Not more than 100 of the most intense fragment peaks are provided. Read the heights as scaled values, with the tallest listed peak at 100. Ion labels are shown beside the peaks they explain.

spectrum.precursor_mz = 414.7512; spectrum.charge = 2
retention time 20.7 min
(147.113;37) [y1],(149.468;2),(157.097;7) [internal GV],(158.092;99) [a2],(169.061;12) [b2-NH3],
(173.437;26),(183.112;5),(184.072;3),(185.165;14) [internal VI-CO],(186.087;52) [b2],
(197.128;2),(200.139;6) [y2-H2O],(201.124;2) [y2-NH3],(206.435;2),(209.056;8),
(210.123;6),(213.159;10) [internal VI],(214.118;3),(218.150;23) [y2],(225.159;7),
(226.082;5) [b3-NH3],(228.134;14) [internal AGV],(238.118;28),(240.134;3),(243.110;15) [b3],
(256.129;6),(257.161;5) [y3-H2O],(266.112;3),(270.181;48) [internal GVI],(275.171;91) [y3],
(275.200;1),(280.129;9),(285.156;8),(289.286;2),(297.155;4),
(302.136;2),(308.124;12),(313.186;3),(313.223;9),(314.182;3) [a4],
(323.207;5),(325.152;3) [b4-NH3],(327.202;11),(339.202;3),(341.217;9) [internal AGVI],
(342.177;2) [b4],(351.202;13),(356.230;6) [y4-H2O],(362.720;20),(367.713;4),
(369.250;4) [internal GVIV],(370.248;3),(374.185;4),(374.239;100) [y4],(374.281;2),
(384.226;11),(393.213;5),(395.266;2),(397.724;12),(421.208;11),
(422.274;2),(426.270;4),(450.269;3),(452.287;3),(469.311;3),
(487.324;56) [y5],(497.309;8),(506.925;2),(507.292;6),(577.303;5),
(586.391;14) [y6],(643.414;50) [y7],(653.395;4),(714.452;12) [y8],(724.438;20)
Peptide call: NAGVIVGAK
Probability: 0.99
Chemical formula: C36H65N11O11
Error: +1.6 ppm
Share of listed intensity explained: 69%
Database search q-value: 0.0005
From protein: Phosphate butyryltransferase (ptb, Q18CK4)
Precursor neutral mass: 827.488 Da
Stretches of unproven order: none

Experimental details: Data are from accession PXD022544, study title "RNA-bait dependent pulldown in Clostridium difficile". The sample was sourced from Clostridioides difficile 630. Bait RNAs coupled to adaptor-biotin streptavidin Dynabeads M-270; lysate applied, washed, eluted with LDS sample buffer; LC-MS/MS on Orbitrap Fusion. Recorded for this sample: strain: 630; material: cell lysate; extract: RNA-bait pull-down eluate (streptavidin beads). Cleaved with trypsin. For these measurements the instrument was Orbitrap Fusion and fragmentation was done by HCD.